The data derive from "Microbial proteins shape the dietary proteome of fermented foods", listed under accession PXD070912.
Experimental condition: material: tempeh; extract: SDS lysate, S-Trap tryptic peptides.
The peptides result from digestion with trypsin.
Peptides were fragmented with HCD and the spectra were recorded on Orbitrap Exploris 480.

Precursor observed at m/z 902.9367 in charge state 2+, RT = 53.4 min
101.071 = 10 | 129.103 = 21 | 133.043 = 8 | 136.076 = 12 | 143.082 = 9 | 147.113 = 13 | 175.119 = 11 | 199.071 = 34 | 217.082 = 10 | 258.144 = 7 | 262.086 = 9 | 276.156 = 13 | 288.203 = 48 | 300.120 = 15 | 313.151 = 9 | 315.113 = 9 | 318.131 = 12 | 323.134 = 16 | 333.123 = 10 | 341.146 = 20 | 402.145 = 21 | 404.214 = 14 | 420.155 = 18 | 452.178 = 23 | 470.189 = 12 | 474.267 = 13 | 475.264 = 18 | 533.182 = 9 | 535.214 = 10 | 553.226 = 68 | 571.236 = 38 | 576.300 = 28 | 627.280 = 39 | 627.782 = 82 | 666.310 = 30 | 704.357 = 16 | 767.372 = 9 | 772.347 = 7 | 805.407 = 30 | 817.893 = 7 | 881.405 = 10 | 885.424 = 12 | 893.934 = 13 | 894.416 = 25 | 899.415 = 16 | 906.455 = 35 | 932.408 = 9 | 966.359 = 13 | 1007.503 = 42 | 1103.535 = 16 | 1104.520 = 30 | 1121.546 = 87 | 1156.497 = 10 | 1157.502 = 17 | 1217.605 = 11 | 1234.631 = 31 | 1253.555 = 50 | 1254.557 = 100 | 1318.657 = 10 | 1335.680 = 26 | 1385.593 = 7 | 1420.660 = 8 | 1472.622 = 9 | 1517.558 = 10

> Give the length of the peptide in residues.
Peptide length = 17 residues.

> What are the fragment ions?
101.071 immonium Q | 129.103 y1-H2O | 143.082 internal AA | 147.113 y1 | 199.071 internal SE-H2O | 217.082 internal SE | 258.144 y2-H2O | 276.156 y2 | 300.120 internal SET-H2O | 313.151 a4 | 318.131 internal SET | 323.134 b4-H2O | 341.146 b4 | 404.214 y3 | 452.178 b5-H2O | 470.189 b5 | 553.226 b6-H2O | 571.236 b6 | 576.300 y5 | 666.310 b7-H2O | 704.357 y6 | 767.372 y14-H2O^2 | 805.407 y7 | 881.405 b9-H2O | 893.934 parent-H2O^2 | 894.416 parent-NH3^2 | 899.415 b9 | 906.455 y8 | 1007.503 y9 | 1103.535 y10-H2O | 1104.520 y10-NH3 | 1121.546 y10 | 1217.605 y11-NH3 | 1234.631 y11 | 1318.657 y12-NH3 | 1335.680 y12

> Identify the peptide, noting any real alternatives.
(-17.03)-QAASETLNTTTQTAQEK
Estimated confidence: 99%
Competing matches: n/a

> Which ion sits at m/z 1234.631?
m/z 1234.631 is due to y11, that is, the last 11 residues (LNTTTQTAQEK), charge 1+.

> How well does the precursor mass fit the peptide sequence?
A theoretical m/z of 902.9316 puts the error at +5.6 ppm.

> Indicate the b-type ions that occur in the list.
b4, b5, b6 and b9.